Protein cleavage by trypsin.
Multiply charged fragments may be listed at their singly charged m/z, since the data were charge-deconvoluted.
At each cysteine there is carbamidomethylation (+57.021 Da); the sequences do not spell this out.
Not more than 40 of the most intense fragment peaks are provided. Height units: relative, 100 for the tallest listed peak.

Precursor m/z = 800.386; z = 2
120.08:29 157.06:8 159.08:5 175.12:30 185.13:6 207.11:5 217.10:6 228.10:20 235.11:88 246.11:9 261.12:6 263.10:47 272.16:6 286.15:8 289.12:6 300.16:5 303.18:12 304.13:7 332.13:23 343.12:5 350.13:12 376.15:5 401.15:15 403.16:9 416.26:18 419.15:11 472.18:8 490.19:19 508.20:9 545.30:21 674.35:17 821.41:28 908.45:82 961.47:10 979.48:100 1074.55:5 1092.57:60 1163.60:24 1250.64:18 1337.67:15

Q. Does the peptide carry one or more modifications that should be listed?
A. No, none to report.

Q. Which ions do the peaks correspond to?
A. 120.08 F immonium | 159.08 int(SA) | 175.12 y1 | 185.13 int(AL) | 228.10 int(SSA-H2O) | 235.11 a2 | 246.11 int(SSA) | 263.10 b2 | 272.16 int(SAL) | 286.15 y2-NH3 | 303.18 y2 | 332.13 b3-H2O | 350.13 b3 | 416.26 y3 | 419.15 b4-H2O | 490.19 b5-H2O | 508.20 b5 | 545.30 y4 | 674.35 y5 | 821.41 y6 | 908.45 y7 | 961.47 y8-H2O | 979.48 y8 | 1074.55 y9-H2O | 1092.57 y9 | 1163.60 y10 | 1250.64 y11 | 1337.67 y12

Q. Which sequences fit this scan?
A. DFSSALASFEELQR
How sure: almost certain, 99%

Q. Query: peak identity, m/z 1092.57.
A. At m/z 1092.57: y9, corresponding to the last 9 residues (LASFEELQR), charge 1+.

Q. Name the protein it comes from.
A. Eukaryotic translation initiation factor 3 subunit C (LOC118274724, A0A2H1V5U3, Spodoptera frugiperda), residues 69 to 82.

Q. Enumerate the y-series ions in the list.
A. y1, y2, y3, y4, y5, y6, y7, y8, y9, y10, y11 and y12.